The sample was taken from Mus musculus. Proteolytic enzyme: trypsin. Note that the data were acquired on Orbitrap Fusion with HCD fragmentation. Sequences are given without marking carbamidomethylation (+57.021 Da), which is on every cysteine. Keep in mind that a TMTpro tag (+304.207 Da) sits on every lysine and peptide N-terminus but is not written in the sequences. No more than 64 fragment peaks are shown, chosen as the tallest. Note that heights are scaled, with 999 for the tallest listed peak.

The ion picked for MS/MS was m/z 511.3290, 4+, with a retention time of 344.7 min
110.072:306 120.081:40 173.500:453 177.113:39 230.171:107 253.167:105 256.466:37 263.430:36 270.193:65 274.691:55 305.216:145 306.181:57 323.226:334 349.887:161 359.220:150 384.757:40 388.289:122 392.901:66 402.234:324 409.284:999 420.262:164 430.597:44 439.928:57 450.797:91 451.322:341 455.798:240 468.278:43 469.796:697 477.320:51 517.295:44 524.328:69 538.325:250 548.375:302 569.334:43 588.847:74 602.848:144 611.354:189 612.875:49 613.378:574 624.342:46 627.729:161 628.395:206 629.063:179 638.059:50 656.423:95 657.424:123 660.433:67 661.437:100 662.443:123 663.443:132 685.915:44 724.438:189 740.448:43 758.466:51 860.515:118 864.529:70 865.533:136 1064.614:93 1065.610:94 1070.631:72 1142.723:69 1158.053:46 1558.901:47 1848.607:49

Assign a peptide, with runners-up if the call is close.
YKPLDLRPK [confident]

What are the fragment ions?
  451.322 y1
  548.375 y2
  274.691 y2^2
  409.284 y4^2
  1142.723 y7
  468.278 b1
  450.797 b2^2
  613.378 b5^2
  305.216 tag ion

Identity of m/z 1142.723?
It is y7 at m/z 1142.723: the last 7 residues (PLDLRPK), charge 1+.

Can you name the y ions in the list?
y1, y2, y4 and y7.

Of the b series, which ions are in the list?
b1, b2 and b5.